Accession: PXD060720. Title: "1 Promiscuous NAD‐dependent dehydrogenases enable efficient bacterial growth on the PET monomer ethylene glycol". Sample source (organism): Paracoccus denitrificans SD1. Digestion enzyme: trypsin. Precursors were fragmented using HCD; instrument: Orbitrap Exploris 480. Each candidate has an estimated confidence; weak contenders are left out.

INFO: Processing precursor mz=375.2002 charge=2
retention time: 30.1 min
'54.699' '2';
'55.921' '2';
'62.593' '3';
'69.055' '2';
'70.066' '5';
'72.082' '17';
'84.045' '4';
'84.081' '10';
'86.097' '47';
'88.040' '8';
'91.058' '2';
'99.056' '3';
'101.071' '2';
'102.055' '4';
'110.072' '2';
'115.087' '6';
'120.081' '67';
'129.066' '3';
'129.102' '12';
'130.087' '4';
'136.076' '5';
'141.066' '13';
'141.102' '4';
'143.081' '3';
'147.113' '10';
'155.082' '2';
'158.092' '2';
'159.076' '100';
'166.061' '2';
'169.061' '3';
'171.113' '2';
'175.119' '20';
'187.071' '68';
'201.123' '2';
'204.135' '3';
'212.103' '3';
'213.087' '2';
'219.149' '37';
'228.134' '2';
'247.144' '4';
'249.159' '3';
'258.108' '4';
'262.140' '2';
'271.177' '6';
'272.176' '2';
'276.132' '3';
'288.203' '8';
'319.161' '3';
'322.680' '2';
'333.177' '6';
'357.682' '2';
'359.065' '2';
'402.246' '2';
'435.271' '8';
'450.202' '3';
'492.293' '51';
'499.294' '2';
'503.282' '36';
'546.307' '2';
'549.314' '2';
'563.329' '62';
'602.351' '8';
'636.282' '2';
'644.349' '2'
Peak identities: 86.10: imm(L/I); 88.04: a1; 101.07: internal-AG-CO; 115.09: internal-AA-CO; 120.08: imm(F); 129.07: internal-AG; 143.08: internal-AA; 158.09: y1-NH3; 159.08: a2; 169.06: b2-H2O; 175.12: y1; 187.07: b2; 258.11: b3; 271.18: y2-NH3; 276.13: internal-AGF; 288.20: y2; 435.27: y3; 492.29: y4; 546.31: y5-NH3; 563.33: y5
Best hit: DAAGFIR
Chance of being right: 99%
Could also be: none close
Calculated monoisotopic mass: 748.3868 Da | Error: -1.3 ppm | Protein's organism: Paracoccus denitrificans | Precursor neutral mass: 748.386 Da | Order not shown by the fragments: D1-A2